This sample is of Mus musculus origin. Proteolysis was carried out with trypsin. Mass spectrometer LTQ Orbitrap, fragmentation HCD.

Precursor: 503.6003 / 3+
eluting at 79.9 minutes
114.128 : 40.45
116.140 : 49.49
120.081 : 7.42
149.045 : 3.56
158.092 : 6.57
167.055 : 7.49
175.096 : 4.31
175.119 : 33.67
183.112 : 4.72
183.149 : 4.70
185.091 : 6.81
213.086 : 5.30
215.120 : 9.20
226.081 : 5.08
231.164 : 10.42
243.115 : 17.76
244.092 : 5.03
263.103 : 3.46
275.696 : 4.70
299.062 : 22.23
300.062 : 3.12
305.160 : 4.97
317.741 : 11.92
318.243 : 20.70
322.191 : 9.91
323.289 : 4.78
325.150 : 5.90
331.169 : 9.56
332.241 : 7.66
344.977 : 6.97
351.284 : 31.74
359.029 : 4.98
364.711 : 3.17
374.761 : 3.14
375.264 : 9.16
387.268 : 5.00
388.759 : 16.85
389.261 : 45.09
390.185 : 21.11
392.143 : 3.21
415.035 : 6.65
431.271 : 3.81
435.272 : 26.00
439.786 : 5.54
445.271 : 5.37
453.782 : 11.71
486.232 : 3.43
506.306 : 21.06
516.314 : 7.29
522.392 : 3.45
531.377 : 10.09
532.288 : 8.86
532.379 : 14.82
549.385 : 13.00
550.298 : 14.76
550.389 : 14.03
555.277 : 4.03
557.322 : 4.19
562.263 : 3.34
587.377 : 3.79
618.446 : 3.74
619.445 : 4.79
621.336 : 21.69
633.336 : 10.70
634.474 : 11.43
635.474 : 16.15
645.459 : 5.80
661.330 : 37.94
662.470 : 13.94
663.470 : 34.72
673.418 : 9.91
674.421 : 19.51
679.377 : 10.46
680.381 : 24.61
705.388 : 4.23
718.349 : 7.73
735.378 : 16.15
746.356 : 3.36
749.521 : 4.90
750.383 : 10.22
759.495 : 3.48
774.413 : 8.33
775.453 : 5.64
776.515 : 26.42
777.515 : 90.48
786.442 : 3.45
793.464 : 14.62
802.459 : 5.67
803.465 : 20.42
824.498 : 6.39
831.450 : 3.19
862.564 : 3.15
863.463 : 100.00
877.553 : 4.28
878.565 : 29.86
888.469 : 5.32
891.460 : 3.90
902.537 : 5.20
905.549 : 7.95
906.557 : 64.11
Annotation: 175.119 is y1 +R | 322.191 is y2 +F | 435.272 is y3 +L | 550.298 is y4 +D | 621.336 is y5 +A | 735.378 is y6 +N | 532.288 is b4 | 661.330 is b5 +E | 331.169 is b5²⁺ | 774.413 is b6 +L | 158.092 is y1-NH3 | 305.160 is y2-NH3 | 718.349 is y6-NH3 | 633.336 is a5 | 120.081 is imm(F)
Ranked matches:
  AR[Methyl]FE[Methyl]ELNADLFR 50%
  ARFE[Methyl]E[Methyl]LNADLFR 25%
  AR[Methyl]FEE[Methyl]LNADLFR 10%
Observed mass: 1507.779 Da